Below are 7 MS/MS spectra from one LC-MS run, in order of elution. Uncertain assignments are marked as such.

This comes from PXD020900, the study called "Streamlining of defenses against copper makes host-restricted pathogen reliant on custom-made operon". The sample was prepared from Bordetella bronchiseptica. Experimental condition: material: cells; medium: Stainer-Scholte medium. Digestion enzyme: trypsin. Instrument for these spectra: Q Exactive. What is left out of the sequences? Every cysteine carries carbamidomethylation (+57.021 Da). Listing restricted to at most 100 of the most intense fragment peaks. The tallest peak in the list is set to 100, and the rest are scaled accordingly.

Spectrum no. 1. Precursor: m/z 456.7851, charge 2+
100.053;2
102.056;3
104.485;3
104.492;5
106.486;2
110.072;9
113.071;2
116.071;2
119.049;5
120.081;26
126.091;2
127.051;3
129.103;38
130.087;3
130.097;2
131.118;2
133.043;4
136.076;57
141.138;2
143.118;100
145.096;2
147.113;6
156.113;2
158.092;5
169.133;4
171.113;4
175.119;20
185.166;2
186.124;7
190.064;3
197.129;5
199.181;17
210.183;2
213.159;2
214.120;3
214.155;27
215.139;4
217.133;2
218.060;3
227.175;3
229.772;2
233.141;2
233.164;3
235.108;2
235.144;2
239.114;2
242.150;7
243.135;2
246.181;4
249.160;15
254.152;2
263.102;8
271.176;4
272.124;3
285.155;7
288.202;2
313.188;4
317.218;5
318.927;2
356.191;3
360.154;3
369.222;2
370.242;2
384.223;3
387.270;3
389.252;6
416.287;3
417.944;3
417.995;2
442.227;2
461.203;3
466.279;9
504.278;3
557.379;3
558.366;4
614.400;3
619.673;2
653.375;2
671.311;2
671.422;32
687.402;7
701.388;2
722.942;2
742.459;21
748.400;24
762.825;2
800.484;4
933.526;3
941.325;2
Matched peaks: 175.119 is y(1) +R | 671.422 is y(7) | 742.459 is y(8) +A | 171.113 is b(2) +LG | 242.150 is b(3) +A | 313.188 is b(4) +A | 158.092 is y(1)-17 | 143.118 is a(2) | 214.155 is a(3)
Leading candidate: LGAAGLLAAR (0.90)
Elemental formula: C40H73N13O11 | Precursor mass error: +0.4 ppm | Bond coverage: 4 of 9 | From protein: Peptidoglycan-binding domain protein (L490_0527, A0ABR4R7E4) | Organism: Bordetella bronchiseptica
Probably co-isolated: ILEAAVAVK [z=2] - 147.113 is y(1) | 227.175 is b(2) | 246.181 is y(2) | 317.218 is y(3) | 416.287 is y(4) | 558.366 is y(6) | 687.402 is y(7) | 800.484 is y(8)

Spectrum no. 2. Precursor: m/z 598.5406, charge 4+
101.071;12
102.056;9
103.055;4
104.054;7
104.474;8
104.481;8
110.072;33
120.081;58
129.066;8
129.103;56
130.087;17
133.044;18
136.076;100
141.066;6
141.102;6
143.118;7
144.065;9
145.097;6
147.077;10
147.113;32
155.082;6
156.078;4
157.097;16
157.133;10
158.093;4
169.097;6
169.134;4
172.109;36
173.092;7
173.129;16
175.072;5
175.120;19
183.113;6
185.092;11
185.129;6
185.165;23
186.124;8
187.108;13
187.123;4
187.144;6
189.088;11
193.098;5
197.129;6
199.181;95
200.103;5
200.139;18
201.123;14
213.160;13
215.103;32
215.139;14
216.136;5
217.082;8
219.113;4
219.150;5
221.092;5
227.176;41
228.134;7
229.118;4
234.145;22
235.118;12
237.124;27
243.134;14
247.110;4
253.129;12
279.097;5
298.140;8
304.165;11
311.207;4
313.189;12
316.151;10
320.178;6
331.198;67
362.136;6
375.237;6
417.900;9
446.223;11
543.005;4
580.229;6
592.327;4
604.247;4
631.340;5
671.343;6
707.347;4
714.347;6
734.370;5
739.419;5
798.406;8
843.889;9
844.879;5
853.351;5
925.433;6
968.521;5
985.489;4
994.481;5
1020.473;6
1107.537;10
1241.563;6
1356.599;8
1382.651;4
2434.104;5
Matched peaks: 147.113 is y(1) +K | 234.145 is y(2) +S | 331.198 is y(3) +P | 446.223 is y(4) +D | 631.340 is y(6) +GK | 1107.537 is y(12) | 671.343 is y(14)^2+ +PH | 843.889 is y(18)^2+ | 925.433 is y(19)^2+ +Y | 227.176 is b(2) +II | 129.103 is y(1)-18 | 130.087 is y(1)-17 | 216.136 is y(2)-18 | 313.189 is y(3)-18 | 157.097 is y(3)-18^2+ | 215.103 is y(4)-17^2+ | 199.181 is a(2) | 101.071 is int. GA-28 | 129.066 is int. GA | 185.092 is int. PS | 185.165 is int. IV-28 | 186.124 is int. GK | 189.088 is int. DT-28 | 193.098 is int. YG-28 | 213.160 is int. IV | 217.082 is int. DT | 219.113 is int. AF | 221.092 is int. YG | 235.118 is int. PH | 298.140 is int. VDT-18 | 316.151 is int. VDT | 110.072 is Imm-H | 120.081 is Imm-F | 133.044 is Imm-C(cam) | 136.076 is Imm-Y
Leading candidate: IIVDTYGGACPHGGGAFSGKDPSK (0.90)
Elemental formula: C104H159N29O34S | Precursor mass error: +0.3 ppm | Bond coverage: 10 of 23 | From protein: S-adenosylmethionine synthase (metK, Q7WQX8) | Organism: Bordetella bronchiseptica

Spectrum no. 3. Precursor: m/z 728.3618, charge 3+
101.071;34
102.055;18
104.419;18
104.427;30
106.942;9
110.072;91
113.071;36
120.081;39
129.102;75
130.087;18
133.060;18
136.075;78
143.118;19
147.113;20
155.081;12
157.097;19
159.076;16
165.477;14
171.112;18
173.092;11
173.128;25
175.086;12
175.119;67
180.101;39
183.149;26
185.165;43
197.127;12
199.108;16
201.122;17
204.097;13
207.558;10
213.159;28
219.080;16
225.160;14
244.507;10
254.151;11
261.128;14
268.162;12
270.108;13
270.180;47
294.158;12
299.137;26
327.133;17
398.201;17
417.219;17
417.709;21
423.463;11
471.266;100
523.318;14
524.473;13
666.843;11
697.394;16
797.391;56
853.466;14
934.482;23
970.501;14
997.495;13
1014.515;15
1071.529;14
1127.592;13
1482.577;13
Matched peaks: 175.119 is y(1) +R | 471.266 is y(4) +PAQ | 797.391 is y(7) +PND | 157.097 is b(2) +GV | 270.180 is b(3) +L | 417.219 is b(4) +M[+15.9949] | 129.102 is a(2) | 270.108 is int. PGD | 398.201 is int. PGDK | 101.071 is Imm-Q
Leading candidate: GVLM[+15.9949]PGDKVSLGTDPNDPAQR (0.90)
Elemental formula: C91H151N27O33S | Precursor mass error: -2.4 ppm | Bond coverage: 6 of 20 | From protein: Basal-body rod modification protein FlgD (flgD, A0ABR4REN5) | Organism: Bordetella bronchiseptica

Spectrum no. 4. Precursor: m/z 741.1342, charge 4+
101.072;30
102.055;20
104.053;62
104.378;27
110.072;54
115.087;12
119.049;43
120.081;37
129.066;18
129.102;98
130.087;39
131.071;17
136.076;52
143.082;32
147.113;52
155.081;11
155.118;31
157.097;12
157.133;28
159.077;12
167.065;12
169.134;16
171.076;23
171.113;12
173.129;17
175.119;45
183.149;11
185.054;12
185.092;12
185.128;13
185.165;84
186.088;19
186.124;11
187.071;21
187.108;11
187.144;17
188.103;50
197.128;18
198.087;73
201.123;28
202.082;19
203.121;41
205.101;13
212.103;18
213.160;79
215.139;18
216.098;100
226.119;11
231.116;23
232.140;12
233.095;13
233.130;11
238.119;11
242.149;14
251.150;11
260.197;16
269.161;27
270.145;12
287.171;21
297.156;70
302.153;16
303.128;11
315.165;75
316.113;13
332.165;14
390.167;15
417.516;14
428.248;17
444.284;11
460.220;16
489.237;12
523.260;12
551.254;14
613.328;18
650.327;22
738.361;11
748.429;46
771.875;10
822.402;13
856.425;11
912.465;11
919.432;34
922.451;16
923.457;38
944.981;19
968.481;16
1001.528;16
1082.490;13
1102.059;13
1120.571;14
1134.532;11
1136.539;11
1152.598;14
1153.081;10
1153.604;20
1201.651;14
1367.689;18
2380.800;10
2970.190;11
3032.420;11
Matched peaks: 147.113 is y(1) +K | 260.197 is y(2) +I | 748.429 is y(6) | 944.981 is y(17)^2+ | 1001.528 is y(18)^2+ +L | 1102.059 is y(20)^2+ +SN | 1152.598 is y(21)^2+ +T | 216.098 is b(2) +NT | 315.165 is b(3) +V | 428.248 is b(4) +I | 129.102 is y(1)-18 | 130.087 is y(1)-17 | 198.087 is b(2)-18 | 297.156 is b(3)-18 | 188.103 is a(2) | 287.171 is a(3) | 303.128 is int. TSN | 332.165 is int. VMT | 390.167 is int. PYE | 489.237 is int. PYEV | 101.072 is Imm-Q | 102.055 is Imm-E | 104.053 is Imm-M | 110.072 is Imm-H | 136.076 is Imm-Y
Leading candidate: NTVIVMTSNLGSQHIQSM[+15.9949]AGKPYEVIK (0.90)
Elemental formula: C128H213N35O41S2 | Precursor mass error: -0.8 ppm | Bond coverage: 10 of 26 | From protein: Chaperone protein ClpB (clpB, Q7WHB6) | Organism: Bordetella bronchiseptica

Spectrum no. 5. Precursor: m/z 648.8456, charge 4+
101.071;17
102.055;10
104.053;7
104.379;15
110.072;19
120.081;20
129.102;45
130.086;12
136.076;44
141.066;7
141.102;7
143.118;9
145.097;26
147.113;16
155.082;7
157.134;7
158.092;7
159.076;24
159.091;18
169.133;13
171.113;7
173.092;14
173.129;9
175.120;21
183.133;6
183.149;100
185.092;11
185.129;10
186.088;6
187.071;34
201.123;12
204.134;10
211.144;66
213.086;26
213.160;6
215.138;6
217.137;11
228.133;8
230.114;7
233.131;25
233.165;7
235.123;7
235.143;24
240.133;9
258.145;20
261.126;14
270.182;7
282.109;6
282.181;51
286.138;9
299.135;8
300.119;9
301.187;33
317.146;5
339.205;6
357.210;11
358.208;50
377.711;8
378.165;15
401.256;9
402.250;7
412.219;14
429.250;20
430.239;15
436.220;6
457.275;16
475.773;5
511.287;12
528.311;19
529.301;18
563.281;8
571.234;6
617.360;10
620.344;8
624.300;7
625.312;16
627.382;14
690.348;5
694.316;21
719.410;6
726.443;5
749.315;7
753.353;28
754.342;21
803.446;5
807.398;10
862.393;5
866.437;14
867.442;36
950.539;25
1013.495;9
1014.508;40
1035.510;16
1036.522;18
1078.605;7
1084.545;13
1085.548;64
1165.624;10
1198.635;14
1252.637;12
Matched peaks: 147.113 is y(1) +K | 204.134 is y(2) +G | 301.187 is y(3) +P | 358.208 is y(4) +G | 457.275 is y(5) +V | 528.311 is y(6) +A | 627.382 is y(7) +V | 726.443 is y(8) +V | 1252.637 is y(13) | 173.092 is b(2) +TA | 317.146 is b(4) +SG | 529.301 is b(6) +IV | 129.102 is y(1)-18 | 130.086 is y(1)-17 | 155.082 is b(2)-18 | 299.135 is b(4)-18 | 412.219 is b(5)-18 | 511.287 is b(6)-18 | 145.097 is a(2) | 101.071 is Imm-Q | 102.055 is Imm-E
Leading candidate: TASGIVIPDSAAEKPDQGEVVAVGPGK (0.90)
Elemental formula: C112H186N30O40 | Precursor mass error: +3.5 ppm | Bond coverage: 12 of 26 | From protein: Co-chaperonin GroES (groES, P0A340) | Organism: Bordetella bronchiseptica
Probably co-isolated: YVDLIMTDATR [z=2] - 175.120 is y(1) | 378.165 is b(3) | 563.281 is y(5) | 694.316 is y(6) | 807.398 is y(7) | 1035.510 is y(9)

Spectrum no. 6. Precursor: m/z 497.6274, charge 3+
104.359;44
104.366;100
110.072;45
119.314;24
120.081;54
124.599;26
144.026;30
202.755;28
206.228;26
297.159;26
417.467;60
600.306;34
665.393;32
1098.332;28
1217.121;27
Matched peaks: 600.306 is y(7) | 665.393 is b(8)
Leading candidate: VPAGAIVGIIGPNGAGK (0.60)

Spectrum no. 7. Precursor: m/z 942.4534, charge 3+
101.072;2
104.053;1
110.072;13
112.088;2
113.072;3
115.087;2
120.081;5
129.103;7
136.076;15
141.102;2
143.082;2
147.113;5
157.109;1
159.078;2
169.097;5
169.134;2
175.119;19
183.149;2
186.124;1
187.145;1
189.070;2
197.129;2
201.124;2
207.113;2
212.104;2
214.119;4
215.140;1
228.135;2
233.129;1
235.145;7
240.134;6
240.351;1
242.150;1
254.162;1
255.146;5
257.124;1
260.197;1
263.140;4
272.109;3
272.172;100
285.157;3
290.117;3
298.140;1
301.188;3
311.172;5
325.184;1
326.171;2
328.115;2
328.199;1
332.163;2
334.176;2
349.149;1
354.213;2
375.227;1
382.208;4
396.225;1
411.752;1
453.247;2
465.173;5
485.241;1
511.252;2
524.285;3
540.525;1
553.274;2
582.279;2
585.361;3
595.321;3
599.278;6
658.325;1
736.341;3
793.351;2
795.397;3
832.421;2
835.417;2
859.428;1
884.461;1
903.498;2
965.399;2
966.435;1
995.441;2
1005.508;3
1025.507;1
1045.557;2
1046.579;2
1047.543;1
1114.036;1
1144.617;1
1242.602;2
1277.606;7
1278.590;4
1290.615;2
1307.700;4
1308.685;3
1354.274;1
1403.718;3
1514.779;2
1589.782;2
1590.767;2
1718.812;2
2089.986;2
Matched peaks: 175.119 is y(1) +R | 272.172 is y(2) +P | 599.278 is y(5) +PDD | 736.341 is y(6) +H | 835.417 is y(7) +V | 995.441 is y(8) +C | 189.070 is b(2) +GM | 290.117 is b(3) +T | 832.421 is b(8) | 1290.615 is b(12) | 1403.718 is b(13) +L | 1589.782 is b(15) +AD | 795.397 is b(15)^2+ | 859.428 is b(17)^2+ +GA | 2089.986 is b(20) +LCV | 1114.036 is b(21)^2+ +H | 1277.606 is b(24)^2+ +PDD | 157.109 is y(1)-18 | 254.162 is y(2)-18 | 255.146 is y(2)-17 | 272.109 is b(3)-18 | 658.325 is b(7)-18 | 187.145 is int. TI-28 | 197.129 is int. TI-18 | 215.140 is int. TI | 242.150 is int. GAL | 328.115 is int. PDD | 465.173 is int. HPDD | 104.053 is Imm-M | 110.072 is Imm-H | 112.088 is Imm-R-17
Leading candidate: GMTIATTRPETMLADGALCVHPDDPR (0.99)
Elemental formula: C117H193N35O40S3 | Precursor mass error: +2.7 ppm | Bond coverage: 13 of 25 | From protein: Valine--tRNA ligase (valS, Q7WHM6) | Organism: Bordetella bronchiseptica